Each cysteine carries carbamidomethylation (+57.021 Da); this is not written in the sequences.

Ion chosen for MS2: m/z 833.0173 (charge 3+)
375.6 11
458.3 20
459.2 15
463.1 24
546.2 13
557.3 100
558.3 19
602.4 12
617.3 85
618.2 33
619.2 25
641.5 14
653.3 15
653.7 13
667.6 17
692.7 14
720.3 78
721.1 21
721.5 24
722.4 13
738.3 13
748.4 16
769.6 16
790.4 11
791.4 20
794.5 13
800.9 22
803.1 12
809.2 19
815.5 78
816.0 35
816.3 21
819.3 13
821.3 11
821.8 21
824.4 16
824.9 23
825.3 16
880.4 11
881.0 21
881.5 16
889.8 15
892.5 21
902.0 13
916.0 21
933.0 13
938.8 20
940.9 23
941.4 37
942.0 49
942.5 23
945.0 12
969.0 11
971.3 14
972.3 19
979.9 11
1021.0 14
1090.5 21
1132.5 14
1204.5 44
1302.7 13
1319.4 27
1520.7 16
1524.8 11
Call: AACDAQPECVAGGCSATAYPADVR
Reliability: toss-up
Close rivals: n/a
Peak labels: 557.3 y5 | 558.3 y5 M+1 | 617.3 b6 | 618.2 b6 M+1 | 720.3 y6 | 791.4 y7 | 794.5 b16-H2O++ | 880.4 b18-H2O++ | 889.8 b18++ | 892.5 y8 or y17++ | 940.9 y18++ | 971.3 b19++

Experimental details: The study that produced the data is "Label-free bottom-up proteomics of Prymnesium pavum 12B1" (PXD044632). The sample derives from Prymnesium parvum. Proteolytic enzyme: trypsin. The fragmentation method was CID, and the measurements were made on Orbitrap Fusion. Low-resolution MS/MS; allow 0.5 m/z on fragment masses.